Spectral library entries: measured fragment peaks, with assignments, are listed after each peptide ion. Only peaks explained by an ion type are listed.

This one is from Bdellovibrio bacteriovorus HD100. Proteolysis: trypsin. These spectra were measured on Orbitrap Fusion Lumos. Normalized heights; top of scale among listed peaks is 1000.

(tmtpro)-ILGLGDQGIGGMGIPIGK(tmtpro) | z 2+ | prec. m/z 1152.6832
305.2134 ... 145 whole tag
390.3017 ... 108 a1
418.2984 ... 265 b1
451.3190 ... 140 y1
508.3417 ... 394 y2
531.3814 ... 165 b2
588.4053 ... 141 b3
701.4879 ... 187 b4
718.4770 ... 1000 y4
831.5543 ... 61 y5
873.5373 ... 166 b6
888.5865 ... 100 y6
1001.5912 ... 89 b7
1058.6127 ... 103 b8
1133.6650 ... 92 y9
1171.7009 ... 69 b9
Chance of being right: 0.99

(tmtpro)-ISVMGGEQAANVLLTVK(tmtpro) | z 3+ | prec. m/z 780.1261
200.1028 ... 40 int. QA
214.1184 ... 39 int. NV
240.0979 ... 41 int. EQ-H2O
244.0921 ... 97 int. GGE
257.1242 ... 52 int. AAN
258.1079 ... 57 int. EQ
285.1552 ... 52 int. ANV
305.2145 ... 55 whole tag
315.1288 ... 58 int. GEQ
327.2018 ... 29 int. NVL
356.1918 ... 47 int. AANV
372.1507 ... 126 int. GGEQ
375.1329 ... 76 int. MGGE
385.1820 ... 55 int. QAAN
418.2975 ... 189 b1
451.3194 ... 1000 y1
505.3301 ... 88 b2
550.3879 ... 524 y2
586.3871 ... 81 b3-H2O
604.3978 ... 446 b3
633.4249 ... 37 y3-H2O
651.4352 ... 844 y3
735.4386 ... 688 b4
746.5074 ... 55 y4-H2O
764.5190 ... 541 y4
792.4587 ... 303 b5
849.4807 ... 348 b6
859.5948 ... 61 y5-H2O
877.6024 ... 427 y5
950.5349 ... 40 a7
976.6718 ... 53 y6
978.5235 ... 490 b7
1078.5886 ... 26 a8
1090.7152 ... 45 y7
1106.5829 ... 257 b8
1177.6184 ... 165 b9
1248.6553 ... 112 b10
1362.6976 ... 91 b11
1461.7684 ... 40 b12
Chance of being right: 0.99

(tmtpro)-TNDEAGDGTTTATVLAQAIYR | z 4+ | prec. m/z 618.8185
175.1186 ... 226 y1
305.2153 ... 222 whole tag
338.1829 ... 188 y2
406.2618 ... 135 b1
451.2674 ... 149 y3
520.3053 ... 383 b2
522.3022 ... 330 y4
635.3307 ... 1000 b3
650.3610 ... 254 y5
721.3963 ... 625 y6
736.3767 ... 136 a4
764.3737 ... 554 b4
834.4761 ... 470 y7
835.4135 ... 142 b5
933.5457 ... 158 y8
1034.5958 ... 237 y9
1105.6285 ... 124 y10
Chance of being right: 0.99